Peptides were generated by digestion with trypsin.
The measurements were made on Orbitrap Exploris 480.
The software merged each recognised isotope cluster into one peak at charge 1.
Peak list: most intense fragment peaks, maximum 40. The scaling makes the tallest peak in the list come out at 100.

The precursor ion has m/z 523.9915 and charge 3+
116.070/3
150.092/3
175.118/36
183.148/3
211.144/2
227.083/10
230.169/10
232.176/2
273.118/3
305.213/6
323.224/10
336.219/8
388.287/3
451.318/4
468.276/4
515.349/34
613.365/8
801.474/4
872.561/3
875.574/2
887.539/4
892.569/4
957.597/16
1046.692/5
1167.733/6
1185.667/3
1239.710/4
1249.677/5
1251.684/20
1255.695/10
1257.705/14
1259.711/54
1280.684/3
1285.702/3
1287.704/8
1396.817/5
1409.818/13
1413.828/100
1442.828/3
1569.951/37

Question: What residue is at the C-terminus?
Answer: Arginine [R].

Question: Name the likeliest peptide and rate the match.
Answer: (+304.21)-YGK(+304.21)PIIDR, 95%

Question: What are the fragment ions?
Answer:
| m/z | ion |
|---|---|
| 175.118 | y1 |
| 273.118 | y2-NH3 |
| 305.213 | tag ion |
| 468.276 | b1 |
| 613.365 | y5 |
| 957.597 | b3 |
| 1167.733 | b5 |
| 1569.951 | parent |

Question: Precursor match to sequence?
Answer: The calculated m/z equals 523.9918; accordingly, the error equals -0.6 ppm.

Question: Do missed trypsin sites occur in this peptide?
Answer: Missed cleavages: none.

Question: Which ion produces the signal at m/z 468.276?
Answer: What appears at m/z 468.276 is b1, namely the first residue (Y), charge 1+.